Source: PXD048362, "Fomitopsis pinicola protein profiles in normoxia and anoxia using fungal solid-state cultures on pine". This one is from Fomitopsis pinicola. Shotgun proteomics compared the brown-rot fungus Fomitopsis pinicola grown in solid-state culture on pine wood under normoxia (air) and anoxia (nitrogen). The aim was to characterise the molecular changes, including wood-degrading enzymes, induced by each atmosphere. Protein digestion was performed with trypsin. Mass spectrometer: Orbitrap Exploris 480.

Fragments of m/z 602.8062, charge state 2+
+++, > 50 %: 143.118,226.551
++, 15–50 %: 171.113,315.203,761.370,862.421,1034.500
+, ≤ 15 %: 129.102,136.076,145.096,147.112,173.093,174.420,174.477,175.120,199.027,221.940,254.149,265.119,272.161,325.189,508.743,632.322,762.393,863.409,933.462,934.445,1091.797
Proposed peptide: AVTATEESTPAK, almost certain
Mods: none | Chemical formula: C50H85N13O21 | Monoisotopic mass: 1203.5983 Da | Precursor error: -0.4 ppm | Explained intensity: 61% | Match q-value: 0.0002 | Protein: FK506-binding protein (FOMPIDRAFT_1024919, S8DYZ1)
Peak annotations: 129.102 [y1-H2O], 143.118 [a2], 145.096 [internal TA-CO], 147.112 [y1], 171.113 [b2], 173.093 [internal TA], 254.149 [b3-H2O], 272.161 [b3], 315.203 [y3], 325.189 [b4-H2O], 508.743 [y10-H2O++], 632.322 [y6], 761.370 [y7], 862.421 [y8], 933.462 [y9], 1034.500 [y10]